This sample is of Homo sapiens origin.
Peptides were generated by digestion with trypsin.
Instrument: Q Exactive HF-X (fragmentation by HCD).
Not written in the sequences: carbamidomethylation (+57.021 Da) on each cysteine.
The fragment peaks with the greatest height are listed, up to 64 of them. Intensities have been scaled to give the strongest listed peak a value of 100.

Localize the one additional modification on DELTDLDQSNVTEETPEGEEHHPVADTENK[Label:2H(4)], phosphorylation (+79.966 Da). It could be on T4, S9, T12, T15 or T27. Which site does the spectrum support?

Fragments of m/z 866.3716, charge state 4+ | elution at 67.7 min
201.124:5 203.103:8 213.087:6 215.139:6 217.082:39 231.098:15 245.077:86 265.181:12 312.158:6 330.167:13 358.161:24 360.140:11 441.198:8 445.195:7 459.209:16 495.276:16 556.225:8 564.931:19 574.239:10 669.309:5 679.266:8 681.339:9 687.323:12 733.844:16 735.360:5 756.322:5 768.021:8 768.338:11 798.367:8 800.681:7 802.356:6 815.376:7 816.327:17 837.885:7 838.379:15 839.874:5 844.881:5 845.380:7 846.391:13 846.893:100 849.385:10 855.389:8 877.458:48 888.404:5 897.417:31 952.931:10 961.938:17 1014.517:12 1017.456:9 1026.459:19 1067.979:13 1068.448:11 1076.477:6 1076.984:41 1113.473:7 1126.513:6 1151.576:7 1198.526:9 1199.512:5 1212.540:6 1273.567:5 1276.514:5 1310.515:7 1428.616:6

The site that agrees with y19^2+ at 1076.984, y20^2+ at 1126.513 and b11 at 1310.515 is S9 and not T12. Looking at b4 at 459.209, b5 at 574.239 and b6 at 687.323, the match is with S9, not with T4. y16^2+ at 897.417, y18^2+ at 1026.459 and y19^2+ at 1076.984 will fit S9 but will not fit T15. Site = S9; peptide = DELTDLDQS[Phospho]NVTEETPEGEEHHPVADTENK[Label:2H(4)].

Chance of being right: 98%
Matched peaks: 201.124 = int. VT, 203.103 = int. TE-CO, 213.087 = int. TE-H2O, 215.139 = int. LT, 217.082 = a2, 231.098 = int. TE, 245.077 = b2, 265.181 = y2, 330.167 = a3, 358.161 = b3, 360.140 = int. TEE, 441.198 = b4-H2O, 445.195 = int. TDLD, 459.209 = b4, 495.276 = y4, 556.225 = b5-H2O, 564.931 = y15^3+, 574.239 = b5, 669.309 = b6-H2O, 679.266 = int. PEGEEH, 681.339 = y6, 687.323 = b6, 733.844 = y13^2+, 798.367 = y14^2+, 837.885 = y15-H2O^2+, 838.379 = y15-NH3^2+, 846.893 = y15^2+, 877.458 = y8, 888.404 = y16-H2O^2+, 897.417 = y16^2+, 952.931 = y17-H2O^2+, 961.938 = y17^2+, 1014.517 = y9, 1017.456 = y18-H2O^2+, 1026.459 = y18^2+, 1067.979 = y19-H2O^2+, 1076.984 = y19^2+, 1113.473 = b10-H3PO4, 1126.513 = y20^2+, 1151.576 = y10, 1212.540 = b11-H3PO4, 1310.515 = b11